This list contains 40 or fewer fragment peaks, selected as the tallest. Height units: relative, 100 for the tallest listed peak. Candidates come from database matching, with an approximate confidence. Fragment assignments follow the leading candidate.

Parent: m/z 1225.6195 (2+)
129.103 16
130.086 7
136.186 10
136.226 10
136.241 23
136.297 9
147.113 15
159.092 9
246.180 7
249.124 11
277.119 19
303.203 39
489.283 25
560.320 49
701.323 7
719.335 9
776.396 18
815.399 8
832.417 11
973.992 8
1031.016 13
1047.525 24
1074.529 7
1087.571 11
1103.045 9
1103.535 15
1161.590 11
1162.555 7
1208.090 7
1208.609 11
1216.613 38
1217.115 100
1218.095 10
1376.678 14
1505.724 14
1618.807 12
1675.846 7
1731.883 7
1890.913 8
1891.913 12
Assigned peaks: y1 (147.113), y2 (246.180), y3 (303.203), y4 (489.283), y5 (560.320), y7 (776.396), y9 (1047.525), y10 (1162.555), y12 (1376.678), y13 (1505.724), y14 (1618.807), y15 (1731.883), y17 2+ (973.992), y18 2+ (1031.016), y19 2+ (1087.571), b2 (277.119), b6 (719.335), b7 (832.417), b16 (1890.913), y1-H2O (129.103), y1-NH3 (130.086), b6-H2O (701.323), b7-NH3 (815.399), a2 (249.124), parent-H2O 2+ (1216.613), parent-NH3 2+ (1217.115), immonium W (159.092), b16 M+1 (1891.913)
Hits:
* EFINSQLLETLDRDTDAWGVK, confident
Molecular formula: C108H168N28O37
Mass error: +4.9 ppm
Explained intensity: 80%
Backbone bonds with an ion: 15 of 20
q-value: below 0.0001
Neutral mass: 2449.224 Da

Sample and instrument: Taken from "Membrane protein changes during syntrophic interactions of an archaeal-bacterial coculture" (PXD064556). Organisms in this study: Nitratidesulfovibrio vulgaris str. Hildenborough and Methanococcus maripaludis S2. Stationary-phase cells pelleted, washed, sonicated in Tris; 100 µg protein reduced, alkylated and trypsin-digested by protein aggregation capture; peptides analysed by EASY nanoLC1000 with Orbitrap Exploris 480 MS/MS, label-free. Experimental condition: treatment: monoculture; material: whole cells; medium: CCMA medium, anaerobic, 37 °C; time: stationary phase. The protease used was trypsin. For these measurements the instrument was Orbitrap Exploris 480 and fragmentation was done by HCD.